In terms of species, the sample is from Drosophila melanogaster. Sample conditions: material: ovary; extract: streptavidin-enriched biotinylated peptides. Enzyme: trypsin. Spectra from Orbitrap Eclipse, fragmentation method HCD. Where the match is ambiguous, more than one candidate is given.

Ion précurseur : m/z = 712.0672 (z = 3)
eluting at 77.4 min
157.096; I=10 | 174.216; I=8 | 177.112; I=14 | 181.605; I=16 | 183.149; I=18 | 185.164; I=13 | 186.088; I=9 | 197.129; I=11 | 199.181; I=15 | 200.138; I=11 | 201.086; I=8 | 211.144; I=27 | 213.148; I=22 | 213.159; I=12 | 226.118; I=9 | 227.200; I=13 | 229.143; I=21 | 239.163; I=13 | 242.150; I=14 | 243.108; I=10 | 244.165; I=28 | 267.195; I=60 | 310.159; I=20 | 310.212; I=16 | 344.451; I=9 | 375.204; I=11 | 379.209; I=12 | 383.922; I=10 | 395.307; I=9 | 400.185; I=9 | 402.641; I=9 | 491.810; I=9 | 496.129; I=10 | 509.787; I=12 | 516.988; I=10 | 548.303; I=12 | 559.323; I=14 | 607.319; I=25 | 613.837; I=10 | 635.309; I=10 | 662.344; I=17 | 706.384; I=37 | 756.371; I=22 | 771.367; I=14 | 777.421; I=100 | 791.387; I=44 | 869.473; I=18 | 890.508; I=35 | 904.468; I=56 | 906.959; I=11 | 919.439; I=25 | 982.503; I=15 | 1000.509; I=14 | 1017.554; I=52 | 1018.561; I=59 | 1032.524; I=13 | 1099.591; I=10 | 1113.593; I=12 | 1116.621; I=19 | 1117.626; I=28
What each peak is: 185.164 internal VI-CO, 213.159 internal VI, 242.150 internal IQ, 379.209 b3, 509.787 b9^2, 548.303 y6, 559.323 b10^2, 607.319 b5, 613.837 y12-H2O^2, 662.344 y7, 706.384 b6, 777.421 b7, 791.387 y8, 890.508 b8, 904.468 y9, 1017.554 y10, 1018.561 b9, 1099.591 y11-NH3, 1116.621 y11, 1117.626 b10
Putative peptide: LH[Carbamidomethyl]ALDVAIQVIIENSSGAVK (prob. 0.50); alternatively [Carbamidomethyl]-LHALDVAIQVIIENSSGAVK (prob. 0.20)
Same sequence; the site is what is uncertain.